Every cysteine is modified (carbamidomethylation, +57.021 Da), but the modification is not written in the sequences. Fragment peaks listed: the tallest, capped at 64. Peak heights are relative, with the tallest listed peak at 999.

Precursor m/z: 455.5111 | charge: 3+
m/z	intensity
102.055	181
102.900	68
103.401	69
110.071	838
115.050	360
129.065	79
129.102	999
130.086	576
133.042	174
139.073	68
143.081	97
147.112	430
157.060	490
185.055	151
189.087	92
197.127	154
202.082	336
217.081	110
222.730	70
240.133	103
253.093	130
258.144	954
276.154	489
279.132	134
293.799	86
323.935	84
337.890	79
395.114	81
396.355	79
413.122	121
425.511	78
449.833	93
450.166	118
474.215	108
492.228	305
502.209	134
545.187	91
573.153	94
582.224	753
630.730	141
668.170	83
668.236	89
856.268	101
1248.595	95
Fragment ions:
E immonium	102.055
H immonium	110.071
y1-18	129.102
y1-17	130.086
C(cam) immonium	133.042
y1	147.112
b2-17	185.055
TD-28 internal	189.087
b2	202.082
TD internal	217.081
DH internal	253.093
y2-18	258.144
y2	276.154
CDH internal	413.122
parent-17^3+	449.833
parent-17^3+ iso1	450.166
y4-18	474.215
y4	492.228
y8^2+	502.209
b9^2+	545.187
CDHC internal	573.153
y9^2+	582.224
y10-17^2+	630.730
b7-17	856.268
Assignment: SNCDHCVTDEK (0.99)
PTMs: only the fixed ones | Chemical formula: C51H81N17O23S2 | Monoisotopic mass: 1363.5133 Da | Intensity explained: 75% | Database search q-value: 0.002 | Protein match: Bm5053 (Bm5053, A0A0H5SEQ6) | Location: 401-411 | Organism: Brugia malayi | Termini: one end was not made by the enzyme | Order not shown by the fragments: S1-N2, D4-V7, T8-D9

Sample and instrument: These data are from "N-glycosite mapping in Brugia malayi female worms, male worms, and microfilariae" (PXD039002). This sample is of Brugia malayi origin. Recorded for this sample: material: whole worms; time: adult female; treatment: PNGase F deglycosylation in 18O water; extract: total tryptic peptides (no enrichment). The digest was prepared with trypsin. Precursors were fragmented using HCD; instrument: Q Exactive.